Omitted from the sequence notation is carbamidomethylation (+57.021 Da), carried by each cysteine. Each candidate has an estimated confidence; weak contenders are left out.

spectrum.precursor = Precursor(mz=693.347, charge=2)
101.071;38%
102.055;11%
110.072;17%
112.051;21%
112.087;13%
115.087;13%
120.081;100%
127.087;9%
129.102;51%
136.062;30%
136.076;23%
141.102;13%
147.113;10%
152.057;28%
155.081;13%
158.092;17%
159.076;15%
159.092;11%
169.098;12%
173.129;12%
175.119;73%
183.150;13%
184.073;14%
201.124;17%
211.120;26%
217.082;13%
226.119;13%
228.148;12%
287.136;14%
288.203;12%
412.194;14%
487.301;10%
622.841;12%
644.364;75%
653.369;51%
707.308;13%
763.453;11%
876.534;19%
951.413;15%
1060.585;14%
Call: ARS(ph)DLYLAQLR - confident
Molecular formula: C57H97N18O20P
Monoisotopic mass: 1384.6864 Da
Intensity explained: 40%
Bond coverage: 6 of 10
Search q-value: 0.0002
Stretches of unproven order: A1-R2, S3-D4, Y6-L7, A8-Q9
Ions assigned:
101.071;38% <imm(Q)>
102.055;11% <?>
110.072;17% <?>
112.051;21% <?>
112.087;13% <imm(R-NH3)>
115.087;13% <?>
120.081;100% <?>
127.087;9% <?>
129.102;51% <?>
136.062;30% <?>
136.076;23% <imm(Y)>
141.102;13% <?>
147.113;10% <?>
152.057;28% <?>
155.081;13% <?>
158.092;17% <y1-NH3>
159.076;15% <?>
159.092;11% <?>
169.098;12% <?>
173.129;12% <?>
175.119;73% <y1>
183.150;13% <?>
184.073;14% <?>
201.124;17% <?>
211.120;26% <b2-NH3>
217.082;13% <?>
226.119;13% <?>
228.148;12% <b2>
287.136;14% <?>
288.203;12% <y2>
412.194;14% <b4-H3PO4>
487.301;10% <y4>
622.841;12% <?>
644.364;75% <prec-H3PO4^2>
653.369;51% <?>
707.308;13% <?>
763.453;11% <y6>
876.534;19% <y7>
951.413;15% <?>
1060.585;14% <y9-H3PO4>

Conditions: Material from Neurospora crassa was analysed. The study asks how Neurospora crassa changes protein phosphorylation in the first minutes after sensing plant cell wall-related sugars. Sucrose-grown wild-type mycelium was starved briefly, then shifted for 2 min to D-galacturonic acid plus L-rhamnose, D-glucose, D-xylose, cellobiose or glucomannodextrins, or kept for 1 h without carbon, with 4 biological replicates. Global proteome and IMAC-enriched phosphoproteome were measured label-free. The proteins were cleaved with trypsin. Instrument | Q Exactive.